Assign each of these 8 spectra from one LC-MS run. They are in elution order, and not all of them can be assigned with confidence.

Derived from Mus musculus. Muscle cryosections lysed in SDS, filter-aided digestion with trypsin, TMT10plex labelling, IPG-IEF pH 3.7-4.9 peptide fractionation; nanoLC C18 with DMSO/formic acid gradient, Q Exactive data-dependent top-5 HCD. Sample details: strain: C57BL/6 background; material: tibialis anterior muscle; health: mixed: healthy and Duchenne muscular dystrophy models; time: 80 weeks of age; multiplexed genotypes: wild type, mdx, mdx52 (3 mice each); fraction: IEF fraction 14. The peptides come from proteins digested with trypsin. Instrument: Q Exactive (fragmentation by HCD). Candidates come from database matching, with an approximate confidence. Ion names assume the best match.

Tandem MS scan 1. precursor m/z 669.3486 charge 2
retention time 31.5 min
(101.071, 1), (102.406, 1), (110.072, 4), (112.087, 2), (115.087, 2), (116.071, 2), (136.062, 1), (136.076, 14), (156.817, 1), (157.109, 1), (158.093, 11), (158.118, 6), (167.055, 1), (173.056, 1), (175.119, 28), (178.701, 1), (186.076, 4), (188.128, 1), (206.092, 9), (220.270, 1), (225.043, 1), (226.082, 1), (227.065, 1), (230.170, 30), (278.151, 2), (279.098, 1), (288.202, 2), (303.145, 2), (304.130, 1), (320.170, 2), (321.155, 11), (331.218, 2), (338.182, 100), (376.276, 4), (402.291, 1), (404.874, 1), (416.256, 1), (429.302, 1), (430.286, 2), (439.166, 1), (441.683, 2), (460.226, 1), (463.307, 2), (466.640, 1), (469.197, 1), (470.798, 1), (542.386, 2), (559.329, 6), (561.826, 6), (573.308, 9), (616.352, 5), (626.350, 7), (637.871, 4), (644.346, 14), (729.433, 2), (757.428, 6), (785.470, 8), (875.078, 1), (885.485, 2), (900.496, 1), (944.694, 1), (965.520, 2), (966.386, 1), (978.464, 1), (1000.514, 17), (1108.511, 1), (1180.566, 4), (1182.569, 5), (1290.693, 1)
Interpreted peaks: 175.119 (y1 +R), 338.182 (y2 +Y), 573.308 (b2 +[+229.1629]-DK[+100.0160]), 644.346 (b3 +A), 757.428 (b4 +L), 885.485 (b5 +Q), 1000.514 (b6 +D), 157.109 (y1-H2O), 158.093 (y1-NH3), 320.170 (y2-H2O), 321.155 (y2-NH3), 616.352 (a3), 729.433 (a4), 279.098 (DY internal), 101.071 (imm. Q), 112.087 (imm. R-NH3), 136.076 (imm. Y), 230.170 (whole tag)
Suggested sequence: [+229.1629]-DK[+100.0160]ALQDYR
How sure: 0.90
Competing matches: none close
Monoisotopic mass: 1336.6826 Da
Backbone bonds with an ion: 6 of 7
Protein: 26S proteasome regulatory subunit 10B (Psmc6, P62334)

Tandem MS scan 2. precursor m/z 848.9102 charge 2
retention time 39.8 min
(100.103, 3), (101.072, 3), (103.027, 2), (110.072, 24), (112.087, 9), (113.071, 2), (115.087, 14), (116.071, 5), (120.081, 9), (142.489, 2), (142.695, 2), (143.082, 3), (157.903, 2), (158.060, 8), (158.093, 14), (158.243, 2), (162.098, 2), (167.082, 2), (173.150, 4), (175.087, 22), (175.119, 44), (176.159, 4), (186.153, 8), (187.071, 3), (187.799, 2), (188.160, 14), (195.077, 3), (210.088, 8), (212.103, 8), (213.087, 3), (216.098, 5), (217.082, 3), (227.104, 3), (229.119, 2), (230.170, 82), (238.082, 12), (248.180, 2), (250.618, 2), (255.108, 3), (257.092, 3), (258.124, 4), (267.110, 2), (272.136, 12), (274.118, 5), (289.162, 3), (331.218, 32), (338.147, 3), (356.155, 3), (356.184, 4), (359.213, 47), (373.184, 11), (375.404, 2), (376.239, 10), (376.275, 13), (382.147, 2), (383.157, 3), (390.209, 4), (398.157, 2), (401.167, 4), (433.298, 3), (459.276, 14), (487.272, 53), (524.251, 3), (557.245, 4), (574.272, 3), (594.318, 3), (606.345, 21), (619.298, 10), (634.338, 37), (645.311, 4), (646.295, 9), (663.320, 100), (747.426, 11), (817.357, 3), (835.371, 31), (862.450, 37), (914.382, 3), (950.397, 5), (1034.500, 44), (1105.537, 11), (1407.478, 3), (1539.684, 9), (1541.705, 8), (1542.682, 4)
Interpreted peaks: 175.119 (y1 +R), 289.162 (y2 +N), 390.209 (y3 +T), 663.320 (y5 +AW[+15.9949]), 835.371 (y7 +GD), 950.397 (y8 +D), 359.213 (b1 +[+229.1629]-E), 487.272 (b2 +Q), 634.338 (b3 +F), 747.426 (b4 +L), 862.450 (b5 +D), 1034.500 (b7 +GD), 1105.537 (b8 +A), 158.093 (y1-NH3), 272.136 (y2-NH3), 373.184 (y3-NH3), 574.272 (y4-H2O), 645.311 (y5-H2O), 646.295 (y5-NH3), 817.357 (y7-H2O), 331.218 (a1), 459.276 (a2), 606.345 (a3), 187.071 (DA internal), 216.098 (TN internal), 229.119 (LD internal), 274.118 (AW[+15.9949] internal), 401.167 (LDGD internal), 101.072 (imm. Q), 112.087 (imm. R-NH3), 120.081 (imm. F), 230.170 (whole tag)
Suggested sequence: [+229.1629]-EQFLDGDAW[+15.9949]TNR
How sure: 0.90
Competing matches: none close
Monoisotopic mass: 1695.8056 Da
Backbone bonds with an ion: 10 of 11
Protein: Calreticulin (Calr, P14211)

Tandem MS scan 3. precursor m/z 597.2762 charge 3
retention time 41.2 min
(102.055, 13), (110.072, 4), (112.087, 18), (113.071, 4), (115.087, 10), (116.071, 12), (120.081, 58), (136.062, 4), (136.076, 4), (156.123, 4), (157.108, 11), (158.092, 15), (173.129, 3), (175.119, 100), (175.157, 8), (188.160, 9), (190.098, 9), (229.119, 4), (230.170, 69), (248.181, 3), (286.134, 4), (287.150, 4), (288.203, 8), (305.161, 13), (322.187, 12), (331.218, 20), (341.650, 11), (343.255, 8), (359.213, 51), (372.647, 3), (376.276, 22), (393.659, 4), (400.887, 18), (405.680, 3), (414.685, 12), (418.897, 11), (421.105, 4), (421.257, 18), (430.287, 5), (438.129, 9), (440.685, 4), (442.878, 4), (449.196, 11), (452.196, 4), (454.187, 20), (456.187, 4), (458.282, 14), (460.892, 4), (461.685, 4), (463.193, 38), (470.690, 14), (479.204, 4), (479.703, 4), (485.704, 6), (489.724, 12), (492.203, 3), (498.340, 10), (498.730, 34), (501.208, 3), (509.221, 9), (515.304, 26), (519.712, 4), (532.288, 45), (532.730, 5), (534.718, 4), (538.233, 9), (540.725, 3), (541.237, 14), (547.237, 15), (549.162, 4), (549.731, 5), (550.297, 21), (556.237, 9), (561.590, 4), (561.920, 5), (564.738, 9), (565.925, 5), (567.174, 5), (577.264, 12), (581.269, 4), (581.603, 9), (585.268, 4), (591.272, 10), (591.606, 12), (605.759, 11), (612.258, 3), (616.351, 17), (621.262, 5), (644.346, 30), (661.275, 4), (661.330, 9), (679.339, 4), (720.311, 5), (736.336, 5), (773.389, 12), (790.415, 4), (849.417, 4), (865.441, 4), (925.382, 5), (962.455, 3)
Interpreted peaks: none made
Suggested sequence: no peptide assigned

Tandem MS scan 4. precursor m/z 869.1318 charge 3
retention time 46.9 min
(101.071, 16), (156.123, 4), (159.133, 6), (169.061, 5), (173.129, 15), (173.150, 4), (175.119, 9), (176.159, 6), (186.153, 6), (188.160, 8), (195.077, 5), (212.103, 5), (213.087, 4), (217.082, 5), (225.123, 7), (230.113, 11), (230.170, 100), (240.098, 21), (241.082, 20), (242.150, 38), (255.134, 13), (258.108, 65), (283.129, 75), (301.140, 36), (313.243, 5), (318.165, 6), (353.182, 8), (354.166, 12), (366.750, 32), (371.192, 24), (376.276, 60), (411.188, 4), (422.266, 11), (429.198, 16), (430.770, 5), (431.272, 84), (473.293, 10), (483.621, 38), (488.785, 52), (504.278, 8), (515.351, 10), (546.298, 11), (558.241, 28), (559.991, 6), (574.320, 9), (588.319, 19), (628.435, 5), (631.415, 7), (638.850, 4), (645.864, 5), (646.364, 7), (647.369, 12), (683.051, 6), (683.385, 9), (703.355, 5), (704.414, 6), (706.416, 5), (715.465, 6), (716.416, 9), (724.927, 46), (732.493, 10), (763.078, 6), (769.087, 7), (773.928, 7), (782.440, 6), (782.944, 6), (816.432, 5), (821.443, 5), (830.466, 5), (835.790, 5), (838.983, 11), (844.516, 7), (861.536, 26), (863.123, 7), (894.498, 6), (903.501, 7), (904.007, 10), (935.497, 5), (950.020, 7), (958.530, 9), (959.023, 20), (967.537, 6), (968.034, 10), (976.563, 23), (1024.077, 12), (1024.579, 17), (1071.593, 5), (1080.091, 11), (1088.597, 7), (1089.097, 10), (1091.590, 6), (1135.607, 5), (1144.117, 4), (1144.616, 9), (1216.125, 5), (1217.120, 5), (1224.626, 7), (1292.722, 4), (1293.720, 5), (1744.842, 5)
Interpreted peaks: 376.276 (y1 +K[+229.1629]), 732.493 (y4 +SLR), 366.750 (y4++), 861.536 (y5 +E), 431.272 (y5++), 976.563 (y6 +D), 488.785 (y6++), 1091.590 (y7 +D), 546.298 (y7++), 515.351 (y2-NH3), 628.435 (y3-NH3), 715.465 (y4-NH3), 844.516 (y5-NH3), 422.266 (y5-H2O++), 863.123 (prec-NH3+++), 353.182 (IQE-H2O internal), 371.192 (IQE internal), 101.071 (imm. Q), 230.170 (whole tag)
Suggested sequence: [+229.1629]-SIQEIQELDK[+100.0160]DDESLRK[+229.1629] picked at isotope +1
How sure: 0.40
Competing matches: another sequence or form (0.60)

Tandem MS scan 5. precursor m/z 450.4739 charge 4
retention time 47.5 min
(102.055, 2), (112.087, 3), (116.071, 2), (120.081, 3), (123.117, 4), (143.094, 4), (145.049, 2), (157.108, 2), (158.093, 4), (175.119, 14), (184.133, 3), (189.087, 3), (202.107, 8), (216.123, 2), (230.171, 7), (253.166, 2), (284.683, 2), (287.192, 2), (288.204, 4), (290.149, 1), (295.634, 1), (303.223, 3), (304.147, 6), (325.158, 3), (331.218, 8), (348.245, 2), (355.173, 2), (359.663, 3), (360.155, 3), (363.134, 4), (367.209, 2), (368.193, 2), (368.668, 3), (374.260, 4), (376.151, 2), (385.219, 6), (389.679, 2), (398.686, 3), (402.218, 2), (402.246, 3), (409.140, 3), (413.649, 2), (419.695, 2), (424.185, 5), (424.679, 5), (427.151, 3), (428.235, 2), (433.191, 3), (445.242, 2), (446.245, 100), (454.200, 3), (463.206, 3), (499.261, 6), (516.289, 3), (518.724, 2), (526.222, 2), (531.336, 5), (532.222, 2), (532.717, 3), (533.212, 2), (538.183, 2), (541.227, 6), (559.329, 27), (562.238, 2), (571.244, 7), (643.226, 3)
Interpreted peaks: 175.119 (y1 +R), 288.204 (y2 +L), 402.246 (y3 +N), 516.289 (y4 +N), 398.686 (y6++ +E[+37.9469]L), 463.206 (y7++ +E), 571.244 (y9++ +SE), 331.218 (b1 +[+229.1629]-T), 446.245 (b2 +D), 559.329 (b3 +L), 157.108 (y1-H2O), 158.093 (y1-NH3), 385.219 (y3-NH3), 499.261 (y4-NH3), 389.679 (y6-H2O++), 454.200 (y7-H2O++), 518.724 (y8-H2O++), 562.238 (y9-H2O++), 428.235 (b2-H2O), 303.223 (a1), 531.336 (a3), 102.055 (imm. E), 112.087 (imm. R-NH3), 230.171 (whole tag)
Suggested sequence: [+229.1629]-TDLVSEEELNNLR plus a calcium ion in place of two protons (+37.947 Da), site not determined
How sure: 0.90
Competing matches: none close
Protein: Zinc-regulated GTPase metalloprotein activator 1 (Zng1, Q8VEH6)

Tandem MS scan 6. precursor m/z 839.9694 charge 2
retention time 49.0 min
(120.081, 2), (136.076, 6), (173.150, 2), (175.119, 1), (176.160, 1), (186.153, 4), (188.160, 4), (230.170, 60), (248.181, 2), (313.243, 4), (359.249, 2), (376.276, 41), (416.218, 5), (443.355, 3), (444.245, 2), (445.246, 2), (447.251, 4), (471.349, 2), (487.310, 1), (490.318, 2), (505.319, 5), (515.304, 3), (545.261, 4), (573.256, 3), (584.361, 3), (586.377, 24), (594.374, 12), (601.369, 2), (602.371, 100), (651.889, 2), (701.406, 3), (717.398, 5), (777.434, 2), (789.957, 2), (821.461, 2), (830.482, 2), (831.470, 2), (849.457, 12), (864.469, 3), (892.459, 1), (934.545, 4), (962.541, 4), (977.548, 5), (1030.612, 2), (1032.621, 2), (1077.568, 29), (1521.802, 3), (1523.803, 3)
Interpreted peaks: 376.276 (y1 +K[+229.1629]), 505.319 (y2 +E), 602.371 (y3 +P), 717.398 (y4 +D), 830.482 (y5 +I), 849.457 (b4), 962.541 (b5 +I), 1077.568 (b6 +D), 359.249 (y1-NH3), 487.310 (y2-H2O), 584.361 (y3-H2O), 821.461 (a4), 934.545 (a5), 136.076 (imm. Y), 230.170 (whole tag)
Suggested sequence: [+229.1629]-LYDK[+100.0160]IDPEK[+229.1629]
How sure: 0.90
Competing matches: none close
Monoisotopic mass: 1677.9231 Da
Backbone bonds with an ion: 5 of 8
Protein: Acyl carrier protein, mitochondrial (Ndufab1, Q9CR21)

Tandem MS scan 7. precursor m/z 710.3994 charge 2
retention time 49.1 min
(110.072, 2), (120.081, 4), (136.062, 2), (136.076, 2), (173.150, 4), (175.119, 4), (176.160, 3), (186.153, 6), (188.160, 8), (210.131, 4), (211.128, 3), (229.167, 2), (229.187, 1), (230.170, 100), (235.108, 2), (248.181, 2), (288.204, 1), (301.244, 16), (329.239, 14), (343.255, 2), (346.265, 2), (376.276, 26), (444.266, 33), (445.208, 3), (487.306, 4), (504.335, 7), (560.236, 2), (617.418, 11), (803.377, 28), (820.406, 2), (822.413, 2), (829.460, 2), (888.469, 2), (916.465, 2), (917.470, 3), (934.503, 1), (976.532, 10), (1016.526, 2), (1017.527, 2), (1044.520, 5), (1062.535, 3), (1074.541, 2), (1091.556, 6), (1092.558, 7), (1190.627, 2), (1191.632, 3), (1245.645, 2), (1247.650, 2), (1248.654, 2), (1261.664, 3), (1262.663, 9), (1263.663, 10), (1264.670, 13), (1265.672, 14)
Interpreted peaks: 376.276 (y1 +K[+229.1629]), 504.335 (y2 +Q), 617.418 (y3 +I), 829.460 (y5 +D[-18.0106]D), 976.532 (y6 +F), 1091.556 (y7 +D), 329.239 (b1 +[+229.1629]-V), 444.266 (b2 +D), 803.377 (b5 +FD[-18.0106]D), 916.465 (b6 +I), 1044.520 (b7 +Q), 487.306 (y2-NH3), 301.244 (a1), 888.469 (a6), 1016.526 (a7), 120.081 (imm. F), 230.170 (whole tag), 917.470 (b6 13C), 1017.527 (a7 13C), 1092.558 (y7 13C)
Suggested sequence: [+229.1629]-VDFD[-18.0106]DIQK[+229.1629]
How sure: 0.45
Competing matches: [+229.1629]-VDFDD[-18.0106]IQK[+229.1629] (0.45)
The site of the modification is ambiguous.
Protein: Troponin T, fast skeletal muscle (Tnnt3, Q9QZ47)

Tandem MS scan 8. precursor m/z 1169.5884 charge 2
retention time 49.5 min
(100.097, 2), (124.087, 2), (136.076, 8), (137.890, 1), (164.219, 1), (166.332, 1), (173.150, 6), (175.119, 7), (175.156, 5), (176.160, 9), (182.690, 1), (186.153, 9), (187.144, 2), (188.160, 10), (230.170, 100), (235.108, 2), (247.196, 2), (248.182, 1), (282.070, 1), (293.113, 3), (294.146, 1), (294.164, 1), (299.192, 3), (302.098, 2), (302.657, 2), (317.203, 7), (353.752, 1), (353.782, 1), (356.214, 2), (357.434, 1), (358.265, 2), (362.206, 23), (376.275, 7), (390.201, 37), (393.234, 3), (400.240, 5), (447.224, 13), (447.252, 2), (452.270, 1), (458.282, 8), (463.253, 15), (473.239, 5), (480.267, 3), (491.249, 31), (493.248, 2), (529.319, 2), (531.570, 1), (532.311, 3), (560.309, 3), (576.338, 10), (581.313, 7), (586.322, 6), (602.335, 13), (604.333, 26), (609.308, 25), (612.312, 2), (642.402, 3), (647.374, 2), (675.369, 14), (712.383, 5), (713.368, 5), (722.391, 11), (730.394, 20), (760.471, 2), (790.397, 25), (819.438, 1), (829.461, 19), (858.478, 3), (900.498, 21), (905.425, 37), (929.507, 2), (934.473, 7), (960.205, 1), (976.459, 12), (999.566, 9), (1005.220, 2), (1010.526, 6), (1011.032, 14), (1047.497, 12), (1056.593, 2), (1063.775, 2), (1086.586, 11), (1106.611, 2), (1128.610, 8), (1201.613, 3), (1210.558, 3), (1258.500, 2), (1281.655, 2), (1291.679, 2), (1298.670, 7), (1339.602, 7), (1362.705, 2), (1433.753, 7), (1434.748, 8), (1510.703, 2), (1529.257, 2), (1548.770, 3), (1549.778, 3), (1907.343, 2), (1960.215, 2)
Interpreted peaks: 376.275 (y1 +K[+229.1629]), 602.335 (y3 +D[-18.0106]E), 730.394 (y4 +Q), 829.461 (y5 +V), 900.498 (y6 +A), 999.566 (y7 +V), 1128.610 (y8 +E), 1291.679 (y9 +Y), 1362.705 (y10 +A), 1433.753 (y11 +A), 1548.770 (y12 +D), 390.201 (b1 +[+229.1629]-C[+57.0215]), 491.249 (b2 +T), 604.333 (b3 +L), 675.369 (b4 +A), 790.397 (b5 +D), 905.425 (b6 +D), 976.459 (b7 +A), 1047.497 (b8 +A), 1210.558 (b9 +Y), 1339.602 (b10 +E), 358.265 (y1-H2O), 712.383 (y4-H2O), 713.368 (y4-NH3), 473.239 (b2-H2O), 586.322 (b3-H2O), 362.206 (a1), 463.253 (a2), 576.338 (a3), 647.374 (a4), 235.108 (AY internal), 293.113 (YE internal), 302.098 (ADD internal), 136.076 (imm. Y), 230.170 (whole tag), 1434.748 (y11 13C), 1549.778 (y12 13C)
Suggested sequence: [+229.1629]-C[+57.0215]TLADDAAYEVAVQD[-18.0106]EK[+229.1629]
How sure: 0.80
Competing matches: [+229.1629]-C[+57.0215]TLADDAAYEVAVQDE[-18.0106]K[+229.1629] (0.10)
The site of the modification is ambiguous.
Protein: Myosin-binding protein C, fast-type (Mybpc2, Q5XKE0)